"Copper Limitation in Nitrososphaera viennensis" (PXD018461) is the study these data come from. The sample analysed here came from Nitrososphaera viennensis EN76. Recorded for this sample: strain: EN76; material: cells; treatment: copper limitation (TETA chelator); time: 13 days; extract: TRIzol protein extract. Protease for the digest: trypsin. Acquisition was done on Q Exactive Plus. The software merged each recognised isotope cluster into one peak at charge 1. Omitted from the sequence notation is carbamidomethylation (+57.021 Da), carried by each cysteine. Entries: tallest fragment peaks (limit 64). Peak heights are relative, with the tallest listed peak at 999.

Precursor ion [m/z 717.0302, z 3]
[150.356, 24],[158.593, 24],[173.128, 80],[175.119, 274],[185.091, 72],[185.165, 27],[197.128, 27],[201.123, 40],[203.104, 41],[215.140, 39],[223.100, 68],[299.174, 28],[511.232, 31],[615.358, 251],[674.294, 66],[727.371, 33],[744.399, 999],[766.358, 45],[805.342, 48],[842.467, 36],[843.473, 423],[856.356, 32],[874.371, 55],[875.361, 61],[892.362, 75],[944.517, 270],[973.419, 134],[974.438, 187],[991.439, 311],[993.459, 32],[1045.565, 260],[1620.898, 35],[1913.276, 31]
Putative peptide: ELMHYMSVLTTVENNLVR
Assignment confidence: 99%
Mods: none; Theoretical neutral mass: 2148.0707 Da; Mass error: -0.9 ppm; Bond coverage: 11 of 17; Measured neutral mass: 2148.069 Da; Order taken from the database: E1-H4, N14-V17
Fragment assignments:
175.119: y1 +R
615.358: y5
744.399: y6 +E
843.473: y7 +V
944.517: y8 +T
1045.565: y9 +T
511.232: b4
674.294: b5 +Y
805.342: b6 +M
892.362: b7 +S
991.439: b8 +V
727.371: y6-NH3
874.371: b7-H2O
973.419: b8-H2O
215.140: a2
173.128: internal-TV-CO
185.091: internal-TT-H2O
201.123: internal-TV
203.104: internal-TT